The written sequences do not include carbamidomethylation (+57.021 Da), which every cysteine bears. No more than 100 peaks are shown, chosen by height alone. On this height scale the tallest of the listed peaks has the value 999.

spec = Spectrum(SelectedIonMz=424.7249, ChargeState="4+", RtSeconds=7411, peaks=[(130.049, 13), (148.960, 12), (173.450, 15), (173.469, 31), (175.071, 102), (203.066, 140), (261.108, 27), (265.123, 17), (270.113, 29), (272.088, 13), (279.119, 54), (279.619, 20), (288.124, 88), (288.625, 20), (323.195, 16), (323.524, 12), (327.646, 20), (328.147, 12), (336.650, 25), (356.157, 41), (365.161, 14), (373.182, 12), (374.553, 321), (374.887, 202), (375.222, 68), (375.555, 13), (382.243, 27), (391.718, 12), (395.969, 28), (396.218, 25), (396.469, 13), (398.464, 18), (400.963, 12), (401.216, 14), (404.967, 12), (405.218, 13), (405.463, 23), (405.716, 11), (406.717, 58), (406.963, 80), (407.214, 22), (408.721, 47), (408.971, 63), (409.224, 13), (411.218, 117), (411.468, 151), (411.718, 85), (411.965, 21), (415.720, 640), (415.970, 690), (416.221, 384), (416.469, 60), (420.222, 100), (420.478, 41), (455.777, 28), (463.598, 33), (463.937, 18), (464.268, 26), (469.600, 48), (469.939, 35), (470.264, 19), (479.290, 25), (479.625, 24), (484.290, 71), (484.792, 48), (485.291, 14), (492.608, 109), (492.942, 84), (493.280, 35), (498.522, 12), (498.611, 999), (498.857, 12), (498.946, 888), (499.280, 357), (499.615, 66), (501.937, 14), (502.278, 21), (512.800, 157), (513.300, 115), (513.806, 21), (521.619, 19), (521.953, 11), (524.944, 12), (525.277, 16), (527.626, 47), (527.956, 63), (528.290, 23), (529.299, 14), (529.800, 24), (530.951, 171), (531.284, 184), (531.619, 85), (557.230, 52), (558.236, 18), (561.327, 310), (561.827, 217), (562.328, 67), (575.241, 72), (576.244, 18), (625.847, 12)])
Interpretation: DSSREPGGFLSFLRK 99%
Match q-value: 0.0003
Protein: Ankyrin-1 (Ank1, Q02357)
Location: 1327-1341
Neutral mass: 1694.870 Da
Order taken from the database: L10-K15
Peak labels: 498.611 [y13+++]; 498.946 [y13+++ iso1]; 499.280 [y13+++ iso2]; 374.553 [y10+++]; 561.327 [y10++]; 561.827 [y10++ iso1]; 374.887 [y10+++ iso1]; 512.800 [y9++]; 203.066 [b2]; 513.300 [y9++ iso1]; 175.071 [a2]; 420.222 [precursor-H2O++++]; 288.124 [b5++]; 575.241 [b5]; 484.290 [y8++]; 375.222 [y10+++ iso2]; 562.328 [y10++ iso2]; 499.615 [y13+++ iso3]; 527.956 [y14+++ iso1]; 279.119 [b5-H2O++]; 557.230 [b5-H2O]; 484.792 [y8++ iso1]; 469.600 [y12+++]; 527.626 [y14+++]; 356.157 [b7-H2O++]; 469.939 [y12+++ iso1]; 395.969 [y14++++]; 455.777 [y7++]; 382.243 [y6++]; 396.218 [y14++++ iso1]; 336.650 [b6++]; 528.290 [y14+++ iso2]; 513.806 [y9++ iso2]; 288.625 [b5++ iso1]; 327.646 [b6-H2O++]; 279.619 [b5-H2O++ iso1]; 576.244 [b5 iso1]; 558.236 [b5-H2O iso1]; 323.195 [y8+++]; 365.161 [b7++]; 485.291 [y8++ iso2]; 396.469 [y14++++ iso2]; 375.555 [y10+++ iso3]; 272.088 [b3-H2O]; 625.847 [y11++]; 328.147 [b6-H2O++ iso1]; 373.182 [SRE internal]

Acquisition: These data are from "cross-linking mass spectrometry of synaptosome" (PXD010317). This sample is of Mus musculus origin. The sample: run type: fraction series; strain: C57BL/6; material: hippocampus; extract: synaptosome fraction; treatment: DSSO cross-linking; fraction: SCX fraction 18. Digestion: trypsin. These are CID spectra acquired on LTQ Orbitrap Elite.